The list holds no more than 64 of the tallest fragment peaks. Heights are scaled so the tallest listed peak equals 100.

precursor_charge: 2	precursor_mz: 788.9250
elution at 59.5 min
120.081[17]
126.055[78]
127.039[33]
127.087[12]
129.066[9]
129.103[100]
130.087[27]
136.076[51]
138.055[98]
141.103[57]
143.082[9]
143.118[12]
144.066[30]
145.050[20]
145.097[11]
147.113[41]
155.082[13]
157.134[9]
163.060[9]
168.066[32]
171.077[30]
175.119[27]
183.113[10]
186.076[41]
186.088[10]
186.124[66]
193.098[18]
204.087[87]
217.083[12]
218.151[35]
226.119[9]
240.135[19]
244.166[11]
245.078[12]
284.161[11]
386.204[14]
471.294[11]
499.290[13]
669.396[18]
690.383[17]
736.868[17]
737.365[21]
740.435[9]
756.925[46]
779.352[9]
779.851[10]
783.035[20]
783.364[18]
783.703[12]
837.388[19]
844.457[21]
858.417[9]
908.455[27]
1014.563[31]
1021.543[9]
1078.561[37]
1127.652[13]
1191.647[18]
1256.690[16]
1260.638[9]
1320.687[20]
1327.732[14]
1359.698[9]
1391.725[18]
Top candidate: [+57.0215]-KAEIGIAM[+15.9949]GSGTAVAK
Reliability: possible, 50%
Close rivals: K[+57.0215]AEIGIAM[+15.9949]GSGTAVAK (possible, 40%)
Protein match: Calcium-transporting ATPase (100302733, C7AQP4)
Position in protein: 713-728
Precursor neutral mass: 1575.835 Da
Labelled peaks under the best match:
y_1-18	129.103
b_1	186.124
precursor-64^2	756.925
y_1	147.113
y_12	1078.561
y_2	218.151
y_12-64	1014.563
y_10	908.455
y_1-17	130.087
y_10-64	844.457
y_14	1320.687
b_2-17	240.135
y_13	1191.647
y_15	1391.725
b_6	669.396
y_8	690.383
y_14-64	1256.690
b_3	386.204
y_15-64	1327.732
b_4	499.290
y_13-64	1127.652
y_5-18	471.294
y_11	1021.543
b_14	1359.698
b_13	1260.638
b_7	740.435

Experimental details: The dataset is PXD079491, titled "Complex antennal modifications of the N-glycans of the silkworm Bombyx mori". Sample source (organism): Bombyx mori. Conditions of this sample: extract: HILIC glycopeptide enrichment, trypsin in-solution digest. The digestion used trypsin. Recorded with HCD fragmentation (instrument: Q Exactive HF).